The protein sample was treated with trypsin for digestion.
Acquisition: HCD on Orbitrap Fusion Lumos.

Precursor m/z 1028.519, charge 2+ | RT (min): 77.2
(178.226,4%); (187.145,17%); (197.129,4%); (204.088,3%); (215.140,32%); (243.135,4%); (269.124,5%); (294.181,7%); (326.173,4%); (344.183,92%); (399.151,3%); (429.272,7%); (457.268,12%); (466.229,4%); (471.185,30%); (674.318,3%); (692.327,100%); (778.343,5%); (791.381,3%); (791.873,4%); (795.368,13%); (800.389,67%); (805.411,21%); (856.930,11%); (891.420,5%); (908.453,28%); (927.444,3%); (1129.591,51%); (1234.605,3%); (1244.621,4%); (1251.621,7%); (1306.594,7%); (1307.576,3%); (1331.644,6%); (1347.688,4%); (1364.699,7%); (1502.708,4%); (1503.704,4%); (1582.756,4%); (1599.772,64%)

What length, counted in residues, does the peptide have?
19 residues.

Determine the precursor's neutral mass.
By the relation M = (m/z − 1.00728) × 2, M is 2055.023 Da.

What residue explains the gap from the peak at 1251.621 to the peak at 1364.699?
The two peaks differ by 113.078; this matches leucine or isoleucine (L/I), residue mass 113.084.

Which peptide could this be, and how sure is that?
TLEIPGNSDPNIIPEGDFK - 99%

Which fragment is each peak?
294.181 = y2, 466.229 = y4, 692.327 = y6, 805.411 = y7, 1129.591 = y10, 1244.621 = y11, 1331.644 = y12, 1502.708 = y14, 1599.772 = y15, 800.389 = y15++, 856.930 = y16++, 215.140 = b2, 344.183 = b3, 457.268 = b4, 927.444 = b9, 1251.621 = b12, 1364.699 = b13, 674.318 = y6-H2O, 1582.756 = y15-NH3, 791.381 = y15-H2O++, 791.873 = y15-NH3++, 197.129 = b2-H2O, 326.173 = b3-H2O, 1234.605 = b12-NH3, 1347.688 = b13-NH3, 187.145 = a2, 429.272 = a4, 243.135 = int. LE, 269.124 = int. PGN, 399.151 = int. PEGD, 471.185 = int. PGNSD, 1503.704 = y14 iso1

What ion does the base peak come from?
What appears at m/z 692.327 is y6, namely the last 6 residues (PEGDFK), charge 1+.